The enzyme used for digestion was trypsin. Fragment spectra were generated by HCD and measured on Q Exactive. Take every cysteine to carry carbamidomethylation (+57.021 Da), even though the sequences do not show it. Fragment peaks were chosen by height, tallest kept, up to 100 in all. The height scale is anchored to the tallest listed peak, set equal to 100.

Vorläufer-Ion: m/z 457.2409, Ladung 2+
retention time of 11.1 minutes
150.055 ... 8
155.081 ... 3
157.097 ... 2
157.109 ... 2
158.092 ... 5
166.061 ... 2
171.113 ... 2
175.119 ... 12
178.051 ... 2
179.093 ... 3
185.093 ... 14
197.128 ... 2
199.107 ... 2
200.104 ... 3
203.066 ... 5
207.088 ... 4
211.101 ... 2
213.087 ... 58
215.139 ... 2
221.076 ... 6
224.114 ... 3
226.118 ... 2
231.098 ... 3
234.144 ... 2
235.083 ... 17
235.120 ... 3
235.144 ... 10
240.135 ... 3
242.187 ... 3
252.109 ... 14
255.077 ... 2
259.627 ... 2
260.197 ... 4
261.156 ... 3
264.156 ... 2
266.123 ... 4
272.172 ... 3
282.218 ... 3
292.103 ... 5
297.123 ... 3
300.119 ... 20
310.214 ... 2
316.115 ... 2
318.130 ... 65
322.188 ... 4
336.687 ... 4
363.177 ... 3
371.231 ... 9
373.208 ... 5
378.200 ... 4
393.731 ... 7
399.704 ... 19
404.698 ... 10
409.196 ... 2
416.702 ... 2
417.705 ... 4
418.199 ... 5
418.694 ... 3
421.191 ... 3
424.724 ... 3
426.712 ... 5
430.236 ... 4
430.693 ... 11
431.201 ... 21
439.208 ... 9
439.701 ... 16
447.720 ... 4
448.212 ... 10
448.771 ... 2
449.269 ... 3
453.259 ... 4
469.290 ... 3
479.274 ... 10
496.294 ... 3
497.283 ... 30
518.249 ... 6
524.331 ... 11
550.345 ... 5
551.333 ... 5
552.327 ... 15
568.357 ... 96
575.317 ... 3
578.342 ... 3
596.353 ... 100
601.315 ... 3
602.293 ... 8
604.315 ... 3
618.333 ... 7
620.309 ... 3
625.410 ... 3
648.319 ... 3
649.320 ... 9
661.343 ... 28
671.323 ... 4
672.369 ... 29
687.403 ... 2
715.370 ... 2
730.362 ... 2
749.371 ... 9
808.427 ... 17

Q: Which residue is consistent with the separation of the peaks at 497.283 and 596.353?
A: Delta = 99.070; match: valine (V) (residue mass 99.068).

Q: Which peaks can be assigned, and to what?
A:
y2-H2O 203.066
y2 221.076
internal PAA 240.135
y3-H2O 300.119
y3 318.130
a5 469.290
b5-H2O 479.274
b5 497.283
y5 518.249
a6 568.357
b6-H2O 578.342
b6 596.353
b8 808.427

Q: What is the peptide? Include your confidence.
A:
1. RPAATVPDS | 0.98